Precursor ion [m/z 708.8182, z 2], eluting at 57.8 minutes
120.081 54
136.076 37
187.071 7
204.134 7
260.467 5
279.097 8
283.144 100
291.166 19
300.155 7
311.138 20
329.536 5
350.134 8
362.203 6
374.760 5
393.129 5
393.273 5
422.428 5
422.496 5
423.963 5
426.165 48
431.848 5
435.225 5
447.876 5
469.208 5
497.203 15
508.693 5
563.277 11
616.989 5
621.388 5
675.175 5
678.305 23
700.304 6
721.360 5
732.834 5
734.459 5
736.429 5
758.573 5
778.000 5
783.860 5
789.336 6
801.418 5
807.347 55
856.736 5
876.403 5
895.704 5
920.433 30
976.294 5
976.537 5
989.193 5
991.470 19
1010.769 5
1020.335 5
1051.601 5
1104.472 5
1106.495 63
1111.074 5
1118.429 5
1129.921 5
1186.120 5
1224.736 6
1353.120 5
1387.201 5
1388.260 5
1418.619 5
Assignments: 120.081 immonium F, 136.076 immonium Y, 187.071 internal-DA, 204.134 y2+, 279.097 internal-YD, 283.144 a2+, 291.166 y3+, 300.155 internal-DAL, 311.138 b2+, 350.134 internal-YDA, 362.203 y4+, 426.165 b3+, 469.208 a4+, 497.203 b4+, 563.277 y6+, 678.305 y7+, 700.304 precursor-NH3++, 789.336 y8-H2O+, 807.347 y8+, 920.433 y9+, 991.470 y10+, 1106.495 y11+
Sequence: FYDALEDSNASGK (prob. 99%)
Modified residues: none
Bonds covered: 9 of 12
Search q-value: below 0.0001
Protein's organism: Chlamydomonas reinhardtii
Neutral mass: 1415.622 Da
Order taken from the database: F1-Y2, S8-N9, G12-K13

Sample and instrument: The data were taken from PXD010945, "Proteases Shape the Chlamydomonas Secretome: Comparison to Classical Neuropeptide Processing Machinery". Species: Chlamydomonas reinhardtii. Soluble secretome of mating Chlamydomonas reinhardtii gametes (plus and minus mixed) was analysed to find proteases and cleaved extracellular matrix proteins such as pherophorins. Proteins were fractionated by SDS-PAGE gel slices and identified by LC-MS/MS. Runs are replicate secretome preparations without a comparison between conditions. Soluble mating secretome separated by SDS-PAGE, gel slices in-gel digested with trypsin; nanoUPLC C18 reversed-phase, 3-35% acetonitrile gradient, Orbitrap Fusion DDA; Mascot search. The sample: material: soluble secretome of mating gametes; extract: SDS-PAGE gel slice, tryptic digest. Digestion was done with trypsin. Spectra were acquired on Orbitrap Fusion.